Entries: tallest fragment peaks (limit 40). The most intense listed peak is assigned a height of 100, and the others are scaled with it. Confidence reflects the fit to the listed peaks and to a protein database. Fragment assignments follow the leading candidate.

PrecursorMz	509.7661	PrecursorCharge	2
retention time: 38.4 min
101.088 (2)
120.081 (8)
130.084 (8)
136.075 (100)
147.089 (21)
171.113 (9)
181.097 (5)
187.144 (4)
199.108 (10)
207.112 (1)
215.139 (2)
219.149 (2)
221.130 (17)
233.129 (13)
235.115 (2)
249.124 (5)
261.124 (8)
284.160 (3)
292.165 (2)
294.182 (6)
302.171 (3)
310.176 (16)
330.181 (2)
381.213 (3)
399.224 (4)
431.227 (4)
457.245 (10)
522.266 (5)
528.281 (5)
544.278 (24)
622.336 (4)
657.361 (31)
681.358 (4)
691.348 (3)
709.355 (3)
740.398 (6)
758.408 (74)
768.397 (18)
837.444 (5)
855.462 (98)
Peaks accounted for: immonium F 120.081 | immonium Y 136.075 | internal PT-CO 171.113 | internal PT-H2O 181.097 | internal TL-CO 187.144 | internal PT 199.108 | internal TL 215.139 | a2 233.129 | b2 261.124 | internal TLS-H2O 284.160 | y2-H2O 292.165 | internal TLS 302.171 | y2 310.176 | internal PTLS 399.224 | y3 457.245 | y4 544.278 | y5 657.361 | a6 681.358 | b6-H2O 691.348 | b6 709.355 | y6-H2O 740.398 | y6 758.408 | y7-H2O 837.444 | y7 855.462
Best match: YPTLSFYK
Confidence: high
Chemical formula: C51H71N9O13; Calculated monoisotopic mass: 1017.5171 Da; Error: +0.5 ppm; Matched intensity: 81%; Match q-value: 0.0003; Order not shown by the fragments: Y7-K8

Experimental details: The peptides come from proteins digested with trypsin.